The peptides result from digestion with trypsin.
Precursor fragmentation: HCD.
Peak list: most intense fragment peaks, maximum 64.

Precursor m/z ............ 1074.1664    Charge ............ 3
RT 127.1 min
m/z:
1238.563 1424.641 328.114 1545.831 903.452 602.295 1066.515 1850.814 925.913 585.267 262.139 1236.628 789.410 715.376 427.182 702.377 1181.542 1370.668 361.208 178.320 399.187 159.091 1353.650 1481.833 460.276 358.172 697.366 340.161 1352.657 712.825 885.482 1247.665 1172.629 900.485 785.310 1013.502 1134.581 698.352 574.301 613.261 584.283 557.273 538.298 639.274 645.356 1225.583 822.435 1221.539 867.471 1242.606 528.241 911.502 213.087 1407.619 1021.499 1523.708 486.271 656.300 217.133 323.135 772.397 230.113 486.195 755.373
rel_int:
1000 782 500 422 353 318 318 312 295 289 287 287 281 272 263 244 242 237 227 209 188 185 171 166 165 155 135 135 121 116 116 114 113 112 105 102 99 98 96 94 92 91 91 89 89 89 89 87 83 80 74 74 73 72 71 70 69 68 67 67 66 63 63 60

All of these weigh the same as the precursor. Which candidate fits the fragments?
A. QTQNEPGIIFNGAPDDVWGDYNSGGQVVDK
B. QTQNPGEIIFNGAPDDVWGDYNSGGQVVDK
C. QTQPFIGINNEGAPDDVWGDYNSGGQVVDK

Option C. A count of matched b and y ions gives 19 for A, 19 for B and 23 for C.

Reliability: very high
Ion assignments: y12 (1238.563); y13 (1424.641); int PDD (328.114); y9 (903.452); b5 (602.295); y10 (1066.515); y17 (1850.814); y17²⁺ (925.913); b5-NH3 (585.267); y2 (262.139); y8 (789.410); b6 (715.376); int PDDV (427.182); y7 (702.377); y11 (1181.542); b13 (1370.668); y3 (361.208); W immonium (159.091); b13-NH3 (1353.650); y4 (460.276); b3 (358.172); b6-H2O (697.366); b3-H2O (340.161); b13-H2O (1352.657); y13²⁺ (712.825); b8 (885.482); b6-NH3 (698.352); a5 (574.301); int PDDVW (613.261); b5-H2O (584.283); y6 (645.356); b11-NH3 (1225.583); y12-NH3 (1221.539); b8-H2O (867.471); b11 (1242.606); b2-NH3 (213.087); y13-NH3 (1407.619); y14 (1523.708); int QPFI (486.271); b7 (772.397); b2 (230.113); b7-NH3 (755.373)